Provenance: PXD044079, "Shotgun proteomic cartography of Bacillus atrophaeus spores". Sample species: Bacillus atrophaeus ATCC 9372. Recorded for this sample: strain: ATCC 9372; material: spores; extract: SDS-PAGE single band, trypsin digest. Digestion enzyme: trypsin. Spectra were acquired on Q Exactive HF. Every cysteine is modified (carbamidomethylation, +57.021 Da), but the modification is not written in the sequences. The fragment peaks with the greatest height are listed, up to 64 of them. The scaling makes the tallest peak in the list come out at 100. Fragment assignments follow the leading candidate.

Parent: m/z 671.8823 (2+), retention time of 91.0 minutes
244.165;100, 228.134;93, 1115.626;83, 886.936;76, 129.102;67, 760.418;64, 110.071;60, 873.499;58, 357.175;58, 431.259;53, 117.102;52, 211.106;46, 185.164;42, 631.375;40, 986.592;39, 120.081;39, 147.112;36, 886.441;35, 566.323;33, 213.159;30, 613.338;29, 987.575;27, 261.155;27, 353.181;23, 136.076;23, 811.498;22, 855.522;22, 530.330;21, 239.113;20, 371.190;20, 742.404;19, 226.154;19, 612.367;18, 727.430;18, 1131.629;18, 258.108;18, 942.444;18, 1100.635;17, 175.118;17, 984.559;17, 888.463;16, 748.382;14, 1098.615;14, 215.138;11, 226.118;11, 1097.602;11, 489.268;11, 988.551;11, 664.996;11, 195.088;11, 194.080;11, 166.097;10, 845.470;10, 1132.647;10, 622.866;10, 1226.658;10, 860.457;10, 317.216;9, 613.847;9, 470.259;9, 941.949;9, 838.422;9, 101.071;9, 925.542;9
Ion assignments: 147.11 y1, 261.16 y2, 431.26 y4, 530.33 y5, 631.38 y6, 760.42 y7, 873.50 y8, 986.59 y9, 1115.63 y10, 228.13 b2, 357.18 b3, 470.26 b4, 129.10 y1-H2O, 742.40 y7-H2O, 1226.66 y11-NH3, 613.34 y11-H2O++, 211.11 b2-NH3, 258.11 QE internal, 353.18 QEL-H2O internal, 371.19 QEL internal, 101.07 imm Q
Hits: {"VQELLETVGLNK": "very strong, 99%"}
Mods: none
Chemical formula: C59H103N15O20
Cleavages seen: 9 of 11
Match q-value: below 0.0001
Source protein: Oligopeptide ABC transporter ATP-binding protein (BATR1942_03370, A0ABN3Z9S8)
Organism: Bacillus atrophaeus
Residues whose order the peaks leave open: V1-Q2, G9-L10
Probably co-isolated: VLFEKLDAALPK [z=2] - 213.16 b2, 244.17 y2, 489.27 b4, 727.43 y7, 845.47 b7, 855.52 y8, 1100.64 b10, 1131.63 y10